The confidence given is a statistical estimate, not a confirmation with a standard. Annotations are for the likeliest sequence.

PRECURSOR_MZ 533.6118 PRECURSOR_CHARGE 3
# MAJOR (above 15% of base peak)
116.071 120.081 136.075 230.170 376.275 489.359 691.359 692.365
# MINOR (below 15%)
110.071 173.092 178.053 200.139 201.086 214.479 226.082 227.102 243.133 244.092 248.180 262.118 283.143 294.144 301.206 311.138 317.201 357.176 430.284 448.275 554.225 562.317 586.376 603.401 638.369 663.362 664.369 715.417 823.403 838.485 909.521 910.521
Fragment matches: 376.275 [y1], 489.359 [y2], 603.401 [y3], 311.138 [b2], 554.225 [b4], 586.376 [y3-NH3], 715.417 [y4-NH3], 283.143 [a2], 173.092 [int(EA-CO)], 201.086 [int(EA)], 226.082 [int(NE-H2O)], 243.133 [int(EL)], 244.092 [int(NE)], 262.118 [int(FN)], 357.176 [int(NEL)], 120.081 [immonium F], 136.075 [immonium Y], 230.170 [tag ion]
Candidate: YFNELEAENIK[+229.1629]
Posterior probability: 99%
PTMs: a TMT 6/10/11-plex tag on K11; Theoretical neutral mass: 1597.8191 Da; Error: -3.4 ppm; Intensity explained: 61%; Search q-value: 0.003; Neutral mass: 1597.814 Da; Residues the ladder does not order: Y1-F2, N3-E4, L5-E8

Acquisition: The protease used was trypsin.